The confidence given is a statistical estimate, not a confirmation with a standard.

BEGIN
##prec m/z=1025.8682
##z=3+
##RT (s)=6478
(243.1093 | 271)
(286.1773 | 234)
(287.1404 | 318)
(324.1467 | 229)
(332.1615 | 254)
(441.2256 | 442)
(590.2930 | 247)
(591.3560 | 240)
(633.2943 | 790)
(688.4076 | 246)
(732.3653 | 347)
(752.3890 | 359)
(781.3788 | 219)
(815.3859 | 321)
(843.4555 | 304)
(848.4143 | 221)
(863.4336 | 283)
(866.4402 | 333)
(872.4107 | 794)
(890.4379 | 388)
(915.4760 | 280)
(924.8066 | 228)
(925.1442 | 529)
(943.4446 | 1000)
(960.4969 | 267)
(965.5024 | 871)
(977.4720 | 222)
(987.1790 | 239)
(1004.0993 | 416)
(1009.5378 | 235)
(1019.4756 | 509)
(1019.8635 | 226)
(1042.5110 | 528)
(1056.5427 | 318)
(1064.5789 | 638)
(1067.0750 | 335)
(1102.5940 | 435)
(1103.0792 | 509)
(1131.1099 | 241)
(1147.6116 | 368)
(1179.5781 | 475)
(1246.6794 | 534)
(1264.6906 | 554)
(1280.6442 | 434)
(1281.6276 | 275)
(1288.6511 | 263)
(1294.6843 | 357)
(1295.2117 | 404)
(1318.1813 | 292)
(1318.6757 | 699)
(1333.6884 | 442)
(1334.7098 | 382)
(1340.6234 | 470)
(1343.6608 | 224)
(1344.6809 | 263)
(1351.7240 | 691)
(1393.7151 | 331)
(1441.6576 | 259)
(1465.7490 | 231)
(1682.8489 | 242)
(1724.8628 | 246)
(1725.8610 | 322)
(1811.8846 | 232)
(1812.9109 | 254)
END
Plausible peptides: {"ALTLTHDNVVTVSPYALTHVAGPYNHWV": 0.99}
Modifications: none | Formula: C142H211N37O40 | Calculated monoisotopic mass: 3074.5614 Da | Precursor mass error: +6.9 ppm | Explained intensity: 53% | Cleavages seen: 15 of 27
Annotation: 286.1773 is b3; 324.1467 is int. HW; 332.1615 is int. PYA; 441.2256 is y3; 590.2930 is y10 2+; 752.3890 is b7; 815.3859 is y6; 866.4402 is b8; 872.4107 is y7; 943.4446 is y8; 965.5024 is b9; 1019.8635 is p-H2O 3+; 1042.5110 is y9; 1064.5789 is b10; 1067.0750 is b20 2+; 1102.5940 is b21 2+; 1131.1099 is b22 2+; 1147.6116 is b11-H2O; 1179.5781 is y10; 1246.6794 is b12-H2O; 1264.6906 is b12; 1288.6511 is y23 2+; 1318.1813 is b25 2+; 1318.6757 is b25 2+ isotope; 1334.7098 is b13-NH3; 1351.7240 is b13; 1393.7151 is y12; 1724.8628 is y15; 1725.8610 is y15 isotope; 1811.8846 is y16

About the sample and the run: Sample source (organism): Homo sapiens. MS2 fragmentation method: HCD.